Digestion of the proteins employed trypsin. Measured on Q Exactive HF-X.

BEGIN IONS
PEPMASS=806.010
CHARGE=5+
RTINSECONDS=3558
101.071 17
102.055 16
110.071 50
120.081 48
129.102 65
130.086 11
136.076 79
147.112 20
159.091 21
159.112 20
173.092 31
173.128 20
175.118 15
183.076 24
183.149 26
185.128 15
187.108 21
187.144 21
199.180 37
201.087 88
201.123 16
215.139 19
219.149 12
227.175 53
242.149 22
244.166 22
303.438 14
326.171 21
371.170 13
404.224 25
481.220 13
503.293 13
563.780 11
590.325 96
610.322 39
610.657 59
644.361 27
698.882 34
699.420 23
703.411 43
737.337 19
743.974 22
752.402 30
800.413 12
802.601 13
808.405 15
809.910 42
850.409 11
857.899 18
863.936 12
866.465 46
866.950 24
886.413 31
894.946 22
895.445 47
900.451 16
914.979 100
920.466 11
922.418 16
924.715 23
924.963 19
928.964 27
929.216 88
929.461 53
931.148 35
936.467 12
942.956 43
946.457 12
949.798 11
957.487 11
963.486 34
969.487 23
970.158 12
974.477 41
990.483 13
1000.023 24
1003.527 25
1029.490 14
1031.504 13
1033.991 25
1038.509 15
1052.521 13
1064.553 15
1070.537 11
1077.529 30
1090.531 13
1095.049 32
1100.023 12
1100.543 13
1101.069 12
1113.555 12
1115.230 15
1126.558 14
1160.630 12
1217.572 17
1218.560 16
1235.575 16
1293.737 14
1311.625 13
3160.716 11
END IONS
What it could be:
  EALPSWLHWDPQSHTLEGLPLDTDKGVHYISVSAAR, 0.90
Modifications: none
Chemical formula: C182H273N49O55
Neutral mass: 4025.014 Da
Order taken from the database: E1-A2, L3-H8, P11-L16, G18-L19, P20-L21, T23-D24, K25-V27, S33-A35
Identified fragments: 101.07 -> Imm-Q, 102.06 -> a1, 110.07 -> Imm-H, 136.08 -> Imm-Y, 159.09 -> Imm-W, 173.09 -> a2, 175.12 -> y1, 183.08 -> b2-H2O, 201.09 -> b2, 326.17 -> internal-PLD, 371.17 -> internal-PSW, 404.22 -> y4, 503.29 -> y5, 590.33 -> y6, 610.32 -> y17^3, 610.66 -> y17^3 isotope, 644.36 -> y12^2, 703.41 -> y7, 752.40 -> y14^2, 802.60 -> precursor-NH3^5, 809.91 -> y15^2, 866.47 -> y8, 914.98 -> y17^2, 931.15 -> y26^3, 969.49 -> y27^3, 1000.02 -> y19^2, 1003.53 -> y9, 1031.50 -> y28^3, 1033.99 -> b18-H2O^2, 1064.55 -> y20^2, 1090.53 -> b19-H2O^2, 1217.57 -> b10-H2O, 1235.58 -> b10